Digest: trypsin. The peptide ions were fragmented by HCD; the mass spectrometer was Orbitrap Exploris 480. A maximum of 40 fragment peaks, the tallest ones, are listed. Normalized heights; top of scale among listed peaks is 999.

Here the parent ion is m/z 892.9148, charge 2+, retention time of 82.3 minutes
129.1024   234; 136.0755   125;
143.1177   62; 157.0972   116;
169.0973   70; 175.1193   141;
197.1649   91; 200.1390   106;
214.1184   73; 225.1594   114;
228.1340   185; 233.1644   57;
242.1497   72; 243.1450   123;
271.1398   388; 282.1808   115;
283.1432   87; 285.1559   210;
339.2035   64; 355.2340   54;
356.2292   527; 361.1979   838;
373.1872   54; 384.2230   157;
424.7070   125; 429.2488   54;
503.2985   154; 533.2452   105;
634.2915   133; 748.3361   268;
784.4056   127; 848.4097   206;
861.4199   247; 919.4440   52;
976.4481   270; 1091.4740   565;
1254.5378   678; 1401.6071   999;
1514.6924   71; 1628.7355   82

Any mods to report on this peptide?
No.

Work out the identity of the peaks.
1401.6071 y11, 361.1979 y2, 1254.5378 y10, 1091.4740 y9, 356.2292 a5, 271.1398 b4, 976.4481 y8, 748.3361 y6, 861.4199 y7, 129.1024 a2, 228.1340 internal-LN, 384.2230 b5, 175.1193 y1, 634.2915 y5, 136.0755 imm Y, 243.1450 a4, 157.0972 b2, 200.1390 internal-LN-CO, 533.2452 y4, 1628.7355 y14, 214.1184 b3, 1514.6924 y12

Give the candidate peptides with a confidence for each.
1. GVGGIFYDDLNTGDWR - confident, 99%

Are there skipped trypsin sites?
No missed sites.

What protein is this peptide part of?
coproporphyrinogen oxidase (Pden_1752, A1B2V5), residues 192 to 207.

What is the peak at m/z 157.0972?
For m/z 157.0972, the assignment is b2: the first 2 residues (GV), charge 1+.

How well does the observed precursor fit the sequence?
The mass error is -0.8 ppm, as the calculated m/z is 892.9156.